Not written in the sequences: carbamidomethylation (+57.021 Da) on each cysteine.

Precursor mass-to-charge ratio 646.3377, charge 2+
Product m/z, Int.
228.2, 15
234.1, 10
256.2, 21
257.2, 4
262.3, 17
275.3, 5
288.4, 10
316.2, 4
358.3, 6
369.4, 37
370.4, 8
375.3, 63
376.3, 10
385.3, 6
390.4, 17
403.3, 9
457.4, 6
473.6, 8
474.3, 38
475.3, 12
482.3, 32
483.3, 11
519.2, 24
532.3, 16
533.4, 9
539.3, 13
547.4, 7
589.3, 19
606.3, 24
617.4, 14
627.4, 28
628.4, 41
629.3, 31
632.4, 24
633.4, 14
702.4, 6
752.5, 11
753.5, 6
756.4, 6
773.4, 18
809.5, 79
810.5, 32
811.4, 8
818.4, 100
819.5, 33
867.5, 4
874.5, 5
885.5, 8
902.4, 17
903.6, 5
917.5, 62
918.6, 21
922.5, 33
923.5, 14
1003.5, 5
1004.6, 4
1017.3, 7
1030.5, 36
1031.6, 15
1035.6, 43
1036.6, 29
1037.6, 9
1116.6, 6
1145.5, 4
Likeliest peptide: NFLVWLEDQK
Est. probability: 0.99
Mods: none | Formula: C61H90N14O17 | Precursor error: +0.0 ppm | Share of listed intensity explained: 45% | Neutral mass: 1290.661 Da
Matched peaks: 275.3 = y2 | 519.2 = y4 | 632.4 = y5 | 818.4 = y6 | 917.5 = y7 | 1030.5 = y8 | 589.3 = y9(2+) | 262.3 = b2 | 375.3 = b3 | 474.3 = b4 | 773.4 = b6 | 902.4 = b7 | 1145.5 = b9 | 358.3 = b3-17 | 457.4 = b4-17 | 756.4 = b6-17 | 885.5 = b7-17 | 234.1 = a2 | 874.5 = a7 | 376.3 = b3 M+1 | 475.3 = b4 M+1 | 819.5 = y6 M+1 | 918.6 = y7 M+1 | 1031.6 = y8 M+1

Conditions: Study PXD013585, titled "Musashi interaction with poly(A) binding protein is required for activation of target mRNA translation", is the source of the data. Sample from Xenopus laevis. Conditions of this sample: material: oocytes; extract: glutathione pull-down, in-gel tryptic digest. Proteolytic enzyme: trypsin. The mass spectrometer used for acquisition was LTQ Orbitrap Velos. Fragment masses are of low resolution, good to about 0.5 m/z.